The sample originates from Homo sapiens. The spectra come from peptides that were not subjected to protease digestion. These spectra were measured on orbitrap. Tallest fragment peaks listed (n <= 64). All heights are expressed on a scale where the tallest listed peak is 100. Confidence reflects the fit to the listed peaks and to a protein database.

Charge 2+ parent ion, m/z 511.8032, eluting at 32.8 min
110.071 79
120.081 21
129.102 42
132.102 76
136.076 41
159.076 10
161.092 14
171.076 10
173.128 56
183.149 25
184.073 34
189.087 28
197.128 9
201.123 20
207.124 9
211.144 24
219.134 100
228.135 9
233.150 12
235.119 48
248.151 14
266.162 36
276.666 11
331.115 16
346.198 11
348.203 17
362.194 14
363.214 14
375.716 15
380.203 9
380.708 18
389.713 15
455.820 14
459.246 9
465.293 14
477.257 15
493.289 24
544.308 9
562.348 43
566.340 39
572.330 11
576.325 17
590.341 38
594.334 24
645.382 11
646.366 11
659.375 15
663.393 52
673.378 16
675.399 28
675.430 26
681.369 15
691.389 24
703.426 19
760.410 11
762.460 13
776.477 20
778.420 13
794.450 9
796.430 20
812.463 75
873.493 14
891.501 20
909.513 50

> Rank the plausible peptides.
LPHKNITSI (confident, 99%)

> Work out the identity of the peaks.
132.102  y1
219.134  y2
675.399  y6
812.463  y7
909.513  y8
211.144  b2
348.203  b3
590.341  b5
703.426  b6
891.501  b8
201.123  y2-H2O
794.450  y7-H2O
572.330  b5-H2O
873.493  b8-H2O
183.149  a2
562.348  a5
675.430  a6
363.214  int PHK
380.203  int HKN
477.257  int PHKN
493.289  int HKNI
691.389  int PHKNIT
110.071  imm(H)